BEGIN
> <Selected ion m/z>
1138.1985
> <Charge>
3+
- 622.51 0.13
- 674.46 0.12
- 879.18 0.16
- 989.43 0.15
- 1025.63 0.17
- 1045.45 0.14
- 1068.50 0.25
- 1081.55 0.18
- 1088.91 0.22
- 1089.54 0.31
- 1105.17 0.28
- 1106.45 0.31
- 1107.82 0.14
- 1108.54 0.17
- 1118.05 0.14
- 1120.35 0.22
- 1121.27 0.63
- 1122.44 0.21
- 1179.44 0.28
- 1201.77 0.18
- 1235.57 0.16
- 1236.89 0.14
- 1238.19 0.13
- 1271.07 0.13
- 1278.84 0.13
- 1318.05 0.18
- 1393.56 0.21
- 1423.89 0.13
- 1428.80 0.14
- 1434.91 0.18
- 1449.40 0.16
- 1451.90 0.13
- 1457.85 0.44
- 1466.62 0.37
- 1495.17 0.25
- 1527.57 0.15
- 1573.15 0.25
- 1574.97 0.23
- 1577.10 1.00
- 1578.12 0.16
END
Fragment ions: 1106.45 = y9 | 1236.89 = y21^2 | 1466.62 = b27^2 | 1495.17 = b28^2 | 1271.07 = y22-H2O^2
Top hit: AALVADEIASHAEFFSFGTNDLTQM(ox)TFGYSR
Chance of being right: 0.60
Close rivals: something unlisted, probability 0.40

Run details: Source organism: Selaginella moellendorffii. Sample details: run type: fraction series; material: green tissue; extract: native protein extract, size exclusion chromatography; fraction: SEC fraction 33. Protease used: trypsin. Measurements were performed with Orbitrap Fusion Lumos as the instrument. Low-resolution MS/MS; allow 0.5 m/z on fragment masses.